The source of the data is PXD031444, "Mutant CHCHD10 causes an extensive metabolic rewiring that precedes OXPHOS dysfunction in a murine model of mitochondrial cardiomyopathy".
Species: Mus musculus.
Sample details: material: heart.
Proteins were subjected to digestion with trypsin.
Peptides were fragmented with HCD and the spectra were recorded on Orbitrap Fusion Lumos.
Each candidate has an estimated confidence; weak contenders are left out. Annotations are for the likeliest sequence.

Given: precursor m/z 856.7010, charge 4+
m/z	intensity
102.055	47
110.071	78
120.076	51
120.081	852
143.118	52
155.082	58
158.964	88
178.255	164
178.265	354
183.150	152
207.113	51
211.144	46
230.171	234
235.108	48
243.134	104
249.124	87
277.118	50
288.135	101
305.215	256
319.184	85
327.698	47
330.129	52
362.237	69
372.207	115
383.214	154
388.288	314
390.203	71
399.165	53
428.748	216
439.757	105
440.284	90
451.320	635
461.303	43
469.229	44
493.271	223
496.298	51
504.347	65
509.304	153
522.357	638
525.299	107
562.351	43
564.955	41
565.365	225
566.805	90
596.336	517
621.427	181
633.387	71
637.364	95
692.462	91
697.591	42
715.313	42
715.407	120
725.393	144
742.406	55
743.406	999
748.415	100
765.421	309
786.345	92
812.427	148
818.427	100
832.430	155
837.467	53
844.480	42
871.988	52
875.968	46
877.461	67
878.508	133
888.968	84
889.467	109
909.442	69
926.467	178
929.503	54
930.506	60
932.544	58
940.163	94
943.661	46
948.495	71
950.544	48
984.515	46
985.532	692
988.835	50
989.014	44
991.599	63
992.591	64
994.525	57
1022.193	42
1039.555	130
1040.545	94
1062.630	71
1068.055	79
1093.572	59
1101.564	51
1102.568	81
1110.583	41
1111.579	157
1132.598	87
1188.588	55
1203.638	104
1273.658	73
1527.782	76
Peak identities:
451.320	y1 +K(tmtpro)
565.365	y2 +N
725.393	y3 +C(cam)
812.427	y4 +S
926.467	y5 +N
1039.555	y6 +L
1110.583	y7 +A
871.988	y10^2 +AK(tmtpro)E
929.503	y11^2 +D
362.237	b1 +(tmtpro)-G
525.299	b2 +Y
596.336	b3 +A
743.406	b4 +F
985.532	b6 +IE
1132.598	b7 +F
1203.638	b8 +A
909.442	y5-NH3
1093.572	y7-NH3
1102.568	y14-NH3^2
715.407	a4
390.203	internal-FIE
633.387	internal-AK(tmtpro)E
748.415	internal-EDAK(tmtpro)
102.055	Imm-E
120.081	Imm-F
305.215	whole tag
Proposed sequence: (tmtpro)-GYAFIEFASFEDAK(tmtpro)EALNSC(cam)NK(tmtpro)
Assignment confidence: high, 99%
PTMs: a TMTpro tag on the N-terminus, a TMTpro tag on K14, carbamidomethylation on C20 and a TMTpro tag on K22
Calculated mass: 3422.7638 Da
Mass error: +3.2 ppm
Matched intensity: 44%
Backbone bonds with an ion: 16 of 21
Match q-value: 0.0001
Protein's organism: Mus musculus
Observed mass: 3422.775 Da
Order not fixed by the main ion series: I5-E6, S9-E11, A13-E15